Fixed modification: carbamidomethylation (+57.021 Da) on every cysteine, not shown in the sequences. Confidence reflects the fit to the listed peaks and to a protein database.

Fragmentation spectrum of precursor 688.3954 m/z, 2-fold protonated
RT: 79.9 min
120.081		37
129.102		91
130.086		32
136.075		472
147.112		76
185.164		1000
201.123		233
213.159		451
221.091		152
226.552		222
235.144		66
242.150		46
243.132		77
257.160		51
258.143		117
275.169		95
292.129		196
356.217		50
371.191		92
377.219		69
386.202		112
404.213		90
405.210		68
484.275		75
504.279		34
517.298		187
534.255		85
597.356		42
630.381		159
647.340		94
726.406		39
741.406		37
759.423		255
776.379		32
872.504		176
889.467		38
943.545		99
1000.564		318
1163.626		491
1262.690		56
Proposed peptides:
  IVYGAIEILEQK, very strong
Mods: none; Formula: C64H106N14O19; Calculated mass: 1374.7759 Da; Precursor error: +0.3 ppm; Cleavages seen: 11 of 11; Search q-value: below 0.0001; Source protein: Small ribosomal subunit protein uS7 (rpsG, H9UDA1); Protein positions: 41-52; Taxon: Fervidobacterium pennivorans; Measured neutral mass: 1374.776 Da
Fragment matches: y1-H2O (129.102) | y1-NH3 (130.086) | imm(Y) (136.075) | y1 (147.112) | a2 (185.164) | b2 (213.159) | internal YG (221.091) | internal GAI (242.150) | internal IE (243.132) | y2-H2O (257.160) | y2-NH3 (258.143) | y2 (275.169) | internal YGA (292.129) | internal IEI (356.217) | internal LEQ (371.191) | y3-H2O (386.202) | y3 (404.213) | internal YGAI (405.210) | internal ILEQ (484.275) | b5 (504.279) | y4 (517.298) | y5 (630.381) | y6-H2O (741.406) | y6 (759.423) | y7 (872.504) | y8 (943.545) | y9 (1000.564) | y10 (1163.626) | y11 (1262.690)

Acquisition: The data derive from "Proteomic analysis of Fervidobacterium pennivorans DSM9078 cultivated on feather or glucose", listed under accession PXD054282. The origin of the sample is Fervidobacterium pennivorans DSM 9078. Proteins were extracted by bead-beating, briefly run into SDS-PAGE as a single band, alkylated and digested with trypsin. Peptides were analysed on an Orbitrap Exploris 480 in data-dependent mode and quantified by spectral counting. Experimental condition: strain: DSM 9078; genome: CP003260. Digested with trypsin. Mass spectrometer: Orbitrap Exploris 480.